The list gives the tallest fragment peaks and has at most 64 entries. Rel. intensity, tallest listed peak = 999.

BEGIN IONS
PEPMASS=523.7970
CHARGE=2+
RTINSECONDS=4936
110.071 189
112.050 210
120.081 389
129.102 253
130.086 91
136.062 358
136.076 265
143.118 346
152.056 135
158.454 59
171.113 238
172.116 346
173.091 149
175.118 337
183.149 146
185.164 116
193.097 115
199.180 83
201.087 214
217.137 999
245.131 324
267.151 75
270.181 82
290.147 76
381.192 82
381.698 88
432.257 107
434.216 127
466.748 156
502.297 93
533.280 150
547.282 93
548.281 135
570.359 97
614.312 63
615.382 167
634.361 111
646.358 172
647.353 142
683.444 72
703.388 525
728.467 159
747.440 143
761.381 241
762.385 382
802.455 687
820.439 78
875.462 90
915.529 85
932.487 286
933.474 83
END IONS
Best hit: MIVGLVGW[+15.9949]R
Conf.: 40%
Ions assigned:
217.137: a2
802.455: y7
703.388: y6
175.118: y1
245.131: b2
646.358: y5
533.280: y4
434.216: y3
915.529: y8
270.181: internal-IVG

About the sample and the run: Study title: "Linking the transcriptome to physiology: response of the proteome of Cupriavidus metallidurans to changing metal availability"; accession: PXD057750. The biological material was derived from Cupriavidus metallidurans CH34. Conditions of this sample: medium: Tris-buffered mineral salt medium with sodium gluconate. Protein digestion was performed with trypsin. The peptide ions were fragmented by HCD; the mass spectrometer was Orbitrap Exploris 480.